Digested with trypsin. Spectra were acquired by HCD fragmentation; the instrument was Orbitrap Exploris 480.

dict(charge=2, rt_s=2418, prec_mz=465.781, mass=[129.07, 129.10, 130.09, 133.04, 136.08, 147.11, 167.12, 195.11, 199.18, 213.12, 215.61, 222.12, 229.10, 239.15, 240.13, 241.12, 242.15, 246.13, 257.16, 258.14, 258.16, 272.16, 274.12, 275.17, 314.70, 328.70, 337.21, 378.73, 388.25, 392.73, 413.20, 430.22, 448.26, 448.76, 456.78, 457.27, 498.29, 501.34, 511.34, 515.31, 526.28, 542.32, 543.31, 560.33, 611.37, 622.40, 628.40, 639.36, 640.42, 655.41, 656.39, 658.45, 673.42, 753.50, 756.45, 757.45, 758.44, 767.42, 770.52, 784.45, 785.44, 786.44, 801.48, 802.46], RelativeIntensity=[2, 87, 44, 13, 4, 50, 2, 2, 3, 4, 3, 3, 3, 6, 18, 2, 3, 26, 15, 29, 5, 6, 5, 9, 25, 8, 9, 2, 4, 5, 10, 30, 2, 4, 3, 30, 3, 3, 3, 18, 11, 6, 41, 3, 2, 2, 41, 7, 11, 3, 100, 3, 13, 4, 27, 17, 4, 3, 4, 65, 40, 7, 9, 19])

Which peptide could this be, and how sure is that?
C[Carbamidomethyl]LRILQK
Confidence: high

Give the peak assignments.
147.11 [y1] | 275.17 [y2] | 388.25 [y3] | 501.34 [y4] | 770.52 [y6] | 274.12 [b2] | 430.22 [b3] | 543.31 [b4] | 272.16 [b4++] | 656.39 [b5] | 328.70 [b5++] | 784.45 [b6] | 392.73 [b6++] | 129.10 [y1-H2O] | 130.09 [y1-NH3] | 257.16 [y2-H2O] | 258.14 [y2-NH3] | 640.42 [y5-NH3] | 753.50 [y6-NH3] | 413.20 [b3-NH3] | 526.28 [b4-NH3] | 639.36 [b5-NH3] | 767.42 [b6-NH3] | 133.04 [a1] | 246.13 [a2] | 515.31 [a4] | 628.40 [a5] | 756.45 [a6] | 456.78 [parent-H2O++] | 457.27 [parent-NH3++] | 242.15 [int(LQ)] | 511.34 [int(RILQ)]

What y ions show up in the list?
y1, y2, y3, y4 and y6.